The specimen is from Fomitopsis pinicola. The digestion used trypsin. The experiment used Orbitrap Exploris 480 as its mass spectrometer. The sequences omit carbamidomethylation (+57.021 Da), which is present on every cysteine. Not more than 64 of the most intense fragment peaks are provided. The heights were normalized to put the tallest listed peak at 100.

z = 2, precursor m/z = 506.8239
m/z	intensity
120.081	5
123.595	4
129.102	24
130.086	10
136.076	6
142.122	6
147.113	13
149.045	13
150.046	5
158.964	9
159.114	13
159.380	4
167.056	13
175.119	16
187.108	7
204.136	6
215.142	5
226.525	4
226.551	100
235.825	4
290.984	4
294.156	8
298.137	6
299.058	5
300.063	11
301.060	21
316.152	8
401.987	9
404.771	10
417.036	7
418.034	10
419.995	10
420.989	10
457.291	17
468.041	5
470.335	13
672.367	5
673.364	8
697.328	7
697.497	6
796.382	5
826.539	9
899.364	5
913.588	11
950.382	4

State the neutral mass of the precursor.
That works out to 1011.633 Da: (m/z − 1.00728) × 2.

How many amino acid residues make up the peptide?
Its length is 9 residues.

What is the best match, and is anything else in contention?
VSEVKPLLK (near certain)

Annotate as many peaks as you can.
129.102: y1-H2O, 130.086: y1-NH3, 147.113: y1, 159.114: a2, 187.108: b2, 298.137: b3-H2O, 316.152: b3, 404.771: y7-H2O²⁺, 457.291: y8²⁺, 470.335: y4, 697.497: y6, 826.539: y7

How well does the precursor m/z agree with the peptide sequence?
+0.4 ppm, based on a calculated m/z of 506.8237.